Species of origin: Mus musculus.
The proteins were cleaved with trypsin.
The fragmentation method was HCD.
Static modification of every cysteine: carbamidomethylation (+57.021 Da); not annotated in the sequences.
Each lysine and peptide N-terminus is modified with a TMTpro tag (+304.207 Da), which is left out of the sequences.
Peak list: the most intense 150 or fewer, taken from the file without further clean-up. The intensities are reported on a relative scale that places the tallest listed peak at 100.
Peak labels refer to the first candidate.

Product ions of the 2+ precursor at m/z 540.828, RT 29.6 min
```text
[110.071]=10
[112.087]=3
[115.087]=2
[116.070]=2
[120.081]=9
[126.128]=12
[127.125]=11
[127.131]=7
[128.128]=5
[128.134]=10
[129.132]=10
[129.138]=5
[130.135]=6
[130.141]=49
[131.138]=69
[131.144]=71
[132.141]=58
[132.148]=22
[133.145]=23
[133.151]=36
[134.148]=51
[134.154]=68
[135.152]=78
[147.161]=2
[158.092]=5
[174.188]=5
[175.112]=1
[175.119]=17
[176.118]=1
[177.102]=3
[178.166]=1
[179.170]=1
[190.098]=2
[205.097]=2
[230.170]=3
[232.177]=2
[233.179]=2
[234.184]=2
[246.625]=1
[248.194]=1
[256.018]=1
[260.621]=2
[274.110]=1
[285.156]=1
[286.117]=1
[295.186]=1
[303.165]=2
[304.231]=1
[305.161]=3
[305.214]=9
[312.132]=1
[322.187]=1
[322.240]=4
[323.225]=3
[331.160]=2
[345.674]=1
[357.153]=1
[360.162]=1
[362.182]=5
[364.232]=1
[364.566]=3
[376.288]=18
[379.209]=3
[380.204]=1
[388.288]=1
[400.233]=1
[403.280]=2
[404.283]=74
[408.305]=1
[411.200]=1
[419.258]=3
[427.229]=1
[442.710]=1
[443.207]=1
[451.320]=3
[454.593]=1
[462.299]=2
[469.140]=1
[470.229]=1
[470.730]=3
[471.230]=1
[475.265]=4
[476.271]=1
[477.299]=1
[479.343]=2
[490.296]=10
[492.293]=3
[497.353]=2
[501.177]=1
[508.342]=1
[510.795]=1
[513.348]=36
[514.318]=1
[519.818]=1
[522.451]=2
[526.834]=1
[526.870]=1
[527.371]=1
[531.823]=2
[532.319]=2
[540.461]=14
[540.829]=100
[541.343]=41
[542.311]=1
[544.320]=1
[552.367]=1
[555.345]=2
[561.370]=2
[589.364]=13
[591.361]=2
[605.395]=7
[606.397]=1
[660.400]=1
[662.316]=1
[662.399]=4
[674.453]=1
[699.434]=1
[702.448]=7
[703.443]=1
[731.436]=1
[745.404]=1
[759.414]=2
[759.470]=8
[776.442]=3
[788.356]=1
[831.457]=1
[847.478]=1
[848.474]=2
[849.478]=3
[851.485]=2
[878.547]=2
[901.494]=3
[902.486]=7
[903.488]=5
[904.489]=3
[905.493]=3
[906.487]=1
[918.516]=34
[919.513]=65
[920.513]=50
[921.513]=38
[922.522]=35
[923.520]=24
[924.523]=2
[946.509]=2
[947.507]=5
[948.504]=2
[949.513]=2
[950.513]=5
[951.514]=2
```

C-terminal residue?
It is arginine (R).

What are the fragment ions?
175.119 y1 +R | 322.187 y2 +F | 379.209 y3 +G | 492.293 y4 +L | 591.361 y5 +V | 662.399 y6 +A | 419.258 b1 +N | 490.296 b2 +A | 589.364 b3 +V | 702.448 b4 +L | 759.470 b5 +G | 158.092 y1-NH3 | 305.161 y2-NH3 | 362.182 y3-NH3 | 475.265 y4-NH3 | 462.299 a2 | 561.370 a3 | 674.453 a4 | 531.823 parent-H2O++ | 540.829 parent++ | 112.087 imm R-NH3 | 120.081 imm F | 305.214 cleaved tag | 126.128 reporter ion | 127.125 reporter ion | 127.131 reporter ion | 128.128 reporter ion | 128.134 reporter ion | 129.132 reporter ion | 129.138 reporter ion | 130.135 reporter ion | 130.141 reporter ion | 131.138 reporter ion | 131.144 reporter ion | 132.141 reporter ion | 132.148 reporter ion | 133.145 reporter ion | 133.151 reporter ion | 134.148 reporter ion | 134.154 reporter ion | 135.152 reporter ion | 476.271 y4-NH3 13C

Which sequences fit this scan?
NAVLGFR
Confidence: 99%

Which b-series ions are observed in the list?
b1, b2, b3, b4 and b5.

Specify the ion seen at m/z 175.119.
m/z 175.119 is assigned as y1, that is, the last residue (R), charge 1+.

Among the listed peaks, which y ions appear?
y1, y2, y3, y4, y5 and y6.

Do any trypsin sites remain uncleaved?
It has none.